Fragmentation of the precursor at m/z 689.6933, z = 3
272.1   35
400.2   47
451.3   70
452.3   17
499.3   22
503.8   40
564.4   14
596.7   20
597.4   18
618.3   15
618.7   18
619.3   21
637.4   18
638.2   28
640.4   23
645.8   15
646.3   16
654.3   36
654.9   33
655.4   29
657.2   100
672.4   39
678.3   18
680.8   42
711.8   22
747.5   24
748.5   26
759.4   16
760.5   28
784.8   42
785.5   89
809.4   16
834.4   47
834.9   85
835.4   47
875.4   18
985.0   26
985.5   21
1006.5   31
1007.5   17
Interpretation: [+304.2071]-TLVC[+57.0215]EVWDGGFVQPR
Assignment confidence: high
Modifications: a TMTpro tag on the N-terminus and carbamidomethylation on C4; Molecular formula: C87[13C]7H144N22[15N]2O26S; Error: +0.0 ppm; Share of listed intensity explained: 34%; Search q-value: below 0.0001; Species: Streptomyces formicae; Observed mass: 2066.058 Da
Assigned peaks: 834.9 [b12 2+] | 400.2 [y3] | 784.8 [b11 2+] | 654.3 [b8 2+] | 272.1 [y2] | 1006.5 [b6] | 760.5 [y7] | 499.3 [y4] | 711.8 [b10 2+] | 596.7 [b7 2+] | 875.4 [y8] | 1007.5 [b6 isotope] | 646.3 [y5] | 618.3 [b3]

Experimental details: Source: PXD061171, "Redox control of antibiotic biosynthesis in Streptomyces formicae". Origin (species): Streptomyces formicae. Sample conditions: material: whole-cell biomass; medium: SFM agar; time: 5 days growth. Protease: trypsin. Precursors were fragmented using CID; instrument: Orbitrap Eclipse. The fragment scans are low resolution (about ±0.5 m/z).